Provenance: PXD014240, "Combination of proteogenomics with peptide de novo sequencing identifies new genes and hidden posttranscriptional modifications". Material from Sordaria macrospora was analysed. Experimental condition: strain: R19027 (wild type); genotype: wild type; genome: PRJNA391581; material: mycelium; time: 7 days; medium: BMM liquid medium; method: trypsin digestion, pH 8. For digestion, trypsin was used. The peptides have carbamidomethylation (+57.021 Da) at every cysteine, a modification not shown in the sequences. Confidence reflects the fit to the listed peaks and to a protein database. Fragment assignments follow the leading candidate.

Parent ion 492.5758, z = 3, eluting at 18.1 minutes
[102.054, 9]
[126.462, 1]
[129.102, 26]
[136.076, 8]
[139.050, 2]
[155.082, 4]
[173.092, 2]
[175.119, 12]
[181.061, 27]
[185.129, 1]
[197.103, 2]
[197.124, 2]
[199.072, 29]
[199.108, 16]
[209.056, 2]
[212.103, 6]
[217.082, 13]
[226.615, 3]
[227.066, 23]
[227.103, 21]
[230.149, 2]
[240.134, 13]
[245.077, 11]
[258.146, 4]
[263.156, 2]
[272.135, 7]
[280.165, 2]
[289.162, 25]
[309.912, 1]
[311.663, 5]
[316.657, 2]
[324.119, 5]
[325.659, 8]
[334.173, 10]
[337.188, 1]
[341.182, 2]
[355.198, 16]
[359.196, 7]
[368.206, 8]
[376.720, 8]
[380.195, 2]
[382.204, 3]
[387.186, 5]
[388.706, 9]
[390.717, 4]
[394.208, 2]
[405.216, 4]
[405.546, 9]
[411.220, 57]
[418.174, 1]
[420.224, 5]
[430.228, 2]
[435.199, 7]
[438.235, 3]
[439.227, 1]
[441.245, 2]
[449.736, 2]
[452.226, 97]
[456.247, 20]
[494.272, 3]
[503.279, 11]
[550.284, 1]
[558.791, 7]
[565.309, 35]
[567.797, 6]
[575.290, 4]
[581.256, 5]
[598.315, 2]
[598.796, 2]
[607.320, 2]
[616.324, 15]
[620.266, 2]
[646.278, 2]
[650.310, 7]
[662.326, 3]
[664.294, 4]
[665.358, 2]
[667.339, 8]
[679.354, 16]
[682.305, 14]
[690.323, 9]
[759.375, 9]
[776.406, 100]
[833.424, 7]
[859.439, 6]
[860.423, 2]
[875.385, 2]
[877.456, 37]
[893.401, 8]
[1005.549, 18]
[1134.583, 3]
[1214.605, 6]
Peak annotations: y1 = 175.119; y2 = 289.162; y3 = 452.226; y3 2+ = 226.615; y4 = 565.309; y5 = 679.354; y6 = 776.406; y6 2+ = 388.706; y7 = 877.456; y7 2+ = 439.227; y8 = 1005.549; y8 2+ = 503.279; y9 = 1134.583; y9 2+ = 567.797; y10 2+ = 616.324; y10 3+ = 411.220; b2 = 245.077; y2-NH3 = 272.135; y3-NH3 = 435.199; y5-NH3 = 662.326; y6-NH3 = 759.375; y6-NH3 2+ = 380.195; y7-H2O = 859.439; y7-NH3 = 860.423; y7-H2O 2+ = 430.228; y8-H2O 2+ = 494.272; y9-H2O 2+ = 558.791; y10-NH3 = 1214.605; y10-H2O 2+ = 607.320; b2-H2O = 227.066; b3-H2O = 324.119; b5-H2O = 581.256; b6-H2O = 682.305; b8-H2O = 893.401; a1 = 102.054; a2 = 217.082; TP internal = 199.108; PN internal = 212.103; PE internal = 227.103; KT internal = 230.149; EK-H2O internal = 240.134; EK internal = 258.146; PEK-H2O internal = 337.188; EKT-H2O internal = 341.182; PEK internal = 355.198; EKT internal = 359.196; KTPN internal = 441.245; PEKT internal = 456.247; PEKTPN internal = 667.339; imm. Y = 136.076
Interpretation: EDPEKTPNIYNR
Match confidence: confident
Also possible: none
PTMs: none | Chemical formula: C63H98N18O23 | Error: +0.2 ppm | Matched intensity: 76% | Backbone bonds with an ion: 10 of 11 | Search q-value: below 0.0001 | Organism: Sordaria macrospora | Precursor neutral mass: 1474.706 Da | Order not fixed by the main ion series: E1-D2